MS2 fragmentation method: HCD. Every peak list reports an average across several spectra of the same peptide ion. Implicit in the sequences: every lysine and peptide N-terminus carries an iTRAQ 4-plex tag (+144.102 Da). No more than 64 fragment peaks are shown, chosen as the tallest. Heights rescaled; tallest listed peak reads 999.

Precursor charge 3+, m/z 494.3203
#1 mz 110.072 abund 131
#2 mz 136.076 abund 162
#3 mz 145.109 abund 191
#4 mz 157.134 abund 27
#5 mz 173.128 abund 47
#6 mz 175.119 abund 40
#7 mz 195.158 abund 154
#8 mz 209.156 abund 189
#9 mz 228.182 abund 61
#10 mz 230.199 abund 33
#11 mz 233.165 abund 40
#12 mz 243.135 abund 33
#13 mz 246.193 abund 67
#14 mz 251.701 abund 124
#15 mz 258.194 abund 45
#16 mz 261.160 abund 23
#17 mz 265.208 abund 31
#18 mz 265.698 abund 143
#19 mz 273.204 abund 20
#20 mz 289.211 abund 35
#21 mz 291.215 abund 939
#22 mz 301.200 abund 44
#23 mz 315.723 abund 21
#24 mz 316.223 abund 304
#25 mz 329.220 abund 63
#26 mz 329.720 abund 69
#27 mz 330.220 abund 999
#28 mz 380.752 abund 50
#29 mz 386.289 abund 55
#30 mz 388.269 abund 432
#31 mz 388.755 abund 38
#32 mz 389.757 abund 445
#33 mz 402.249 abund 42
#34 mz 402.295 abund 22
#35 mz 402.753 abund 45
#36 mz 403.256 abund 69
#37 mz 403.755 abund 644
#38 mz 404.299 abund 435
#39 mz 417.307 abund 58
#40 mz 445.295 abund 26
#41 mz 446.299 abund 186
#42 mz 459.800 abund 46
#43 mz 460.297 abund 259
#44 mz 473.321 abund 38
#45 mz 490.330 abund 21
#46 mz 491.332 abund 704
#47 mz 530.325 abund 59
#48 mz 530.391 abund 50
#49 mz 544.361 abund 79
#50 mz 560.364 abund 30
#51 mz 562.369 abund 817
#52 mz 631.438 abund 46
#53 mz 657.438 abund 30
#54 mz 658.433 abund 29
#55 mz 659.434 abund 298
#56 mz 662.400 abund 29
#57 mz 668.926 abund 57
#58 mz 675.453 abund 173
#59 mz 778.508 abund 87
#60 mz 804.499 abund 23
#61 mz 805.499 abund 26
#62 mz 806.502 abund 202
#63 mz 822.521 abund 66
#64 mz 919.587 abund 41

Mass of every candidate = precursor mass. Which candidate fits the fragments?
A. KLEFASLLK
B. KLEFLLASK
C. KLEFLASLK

C, namely KLEFLASLK.

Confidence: near certain
Ions assigned: 330.220 = b3(2+), 291.215 = y1, 562.369 = y4, 491.332 = y3, 403.755 = b4(2+), 404.299 = y2, 659.434 = b3, 460.297 = b5(2+), 806.502 = b4, 145.109 = whole tag, 209.156 = b1(2+), 675.453 = y5, 265.698 = b2(2+), 778.508 = a4, 544.361 = y4-H2O, 329.720 = y5-NH3(2+), 822.521 = y6, 530.325 = b7-H2O(2+), 417.307 = b1, 386.289 = y2-H2O, 530.391 = b2, 631.438 = a3, 919.587 = b5, 233.165 = internal FL-CO, 473.321 = y3-H2O, 243.135 = internal LE, 657.438 = y5-H2O, 805.499 = y6-NH3, 261.160 = internal FL, 273.204 = y1-H2O